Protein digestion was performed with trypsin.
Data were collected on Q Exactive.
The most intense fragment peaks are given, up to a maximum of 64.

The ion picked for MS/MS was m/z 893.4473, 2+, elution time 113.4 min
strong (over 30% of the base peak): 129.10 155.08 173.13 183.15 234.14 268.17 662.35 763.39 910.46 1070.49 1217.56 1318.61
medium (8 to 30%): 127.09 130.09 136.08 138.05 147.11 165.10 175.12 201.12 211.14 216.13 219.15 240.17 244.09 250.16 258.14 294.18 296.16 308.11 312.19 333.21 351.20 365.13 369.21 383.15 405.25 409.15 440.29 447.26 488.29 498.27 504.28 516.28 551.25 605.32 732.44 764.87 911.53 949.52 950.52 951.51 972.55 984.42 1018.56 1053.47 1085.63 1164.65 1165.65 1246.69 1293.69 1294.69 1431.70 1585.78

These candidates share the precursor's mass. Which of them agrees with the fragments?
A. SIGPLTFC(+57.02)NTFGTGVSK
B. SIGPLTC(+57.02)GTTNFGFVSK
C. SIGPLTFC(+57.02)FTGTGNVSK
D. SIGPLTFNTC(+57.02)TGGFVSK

The answer is C. The counts of b and y ions that match are 12 for A, 10 for B, 17 for C and 11 for D.

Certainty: firm
Assignments: 147.11 = y1, 234.14 = y2, 333.21 = y3, 447.26 = y4, 504.28 = y5, 605.32 = y6, 662.35 = y7, 763.39 = y8, 910.46 = y9, 1070.49 = y10, 1217.56 = y11, 1318.61 = y12, 1431.70 = y13, 764.87 = y14²⁺, 1585.78 = y15, 201.12 = b2, 258.14 = b3, 129.10 = y1-H2O, 130.09 = y1-NH3, 216.13 = y2-H2O, 1053.47 = y10-NH3, 173.13 = a2, 127.09 = GP-CO internal, 155.08 = GP internal, 183.15 = PL-CO internal, 211.14 = PL internal, 268.17 = IGP internal, 294.18 = PLT-H2O internal, 308.11 = FC(+57.02) internal, 312.19 = PLT internal, 369.21 = GPLT internal, 409.15 = TFC(+57.02) internal